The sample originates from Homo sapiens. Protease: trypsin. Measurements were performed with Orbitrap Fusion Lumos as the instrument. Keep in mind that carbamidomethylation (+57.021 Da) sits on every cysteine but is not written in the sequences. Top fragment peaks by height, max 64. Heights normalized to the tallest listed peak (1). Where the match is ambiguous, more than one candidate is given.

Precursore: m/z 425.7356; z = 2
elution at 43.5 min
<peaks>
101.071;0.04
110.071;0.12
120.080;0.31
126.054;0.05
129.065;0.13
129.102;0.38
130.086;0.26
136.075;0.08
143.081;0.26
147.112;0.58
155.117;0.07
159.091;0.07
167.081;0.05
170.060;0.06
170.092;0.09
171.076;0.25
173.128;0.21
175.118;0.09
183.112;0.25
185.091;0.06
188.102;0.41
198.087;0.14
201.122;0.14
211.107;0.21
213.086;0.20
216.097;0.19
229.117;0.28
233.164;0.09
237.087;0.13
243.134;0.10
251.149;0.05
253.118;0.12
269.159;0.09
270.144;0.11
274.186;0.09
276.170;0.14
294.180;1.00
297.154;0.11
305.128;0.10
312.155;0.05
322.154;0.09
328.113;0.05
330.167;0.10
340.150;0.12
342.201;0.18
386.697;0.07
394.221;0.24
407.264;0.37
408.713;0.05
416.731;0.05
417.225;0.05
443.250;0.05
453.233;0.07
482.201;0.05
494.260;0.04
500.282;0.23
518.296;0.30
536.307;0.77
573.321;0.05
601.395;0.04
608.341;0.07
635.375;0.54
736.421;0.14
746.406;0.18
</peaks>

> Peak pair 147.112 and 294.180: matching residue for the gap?
A difference of 147.068 is observed; it matches phenylalanine (F), residue mass 147.068.

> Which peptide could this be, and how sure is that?
NTVEIFK
Reliability: 0.99

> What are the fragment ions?
imm. F	120.080
y1-18	129.102
y1-17	130.086
y1	147.112
int. TV-28	173.128
int. TV-18	183.112
a2	188.102
b2-18	198.087
int. TV	201.122
int. VE-18	211.107
b2	216.097
int. VE	229.117
int. EI	243.134
y2-18	276.170
y2	294.180
b3-18	297.154
int. TVE-18	312.155
int. TVE	330.167
int. VEI	342.201
y3	407.264
prec-18(2+)	416.731
prec-17(2+)	417.225
int. TVEI	443.250
y4-18	518.296
y4	536.307
y5	635.375
y6	736.421

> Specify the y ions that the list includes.
y1, y2, y3, y4, y5 and y6.

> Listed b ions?
b2.

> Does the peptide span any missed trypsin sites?
No site was missed.

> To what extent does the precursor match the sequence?
Error in ppm: -3.5 (calculated m/z 425.7371).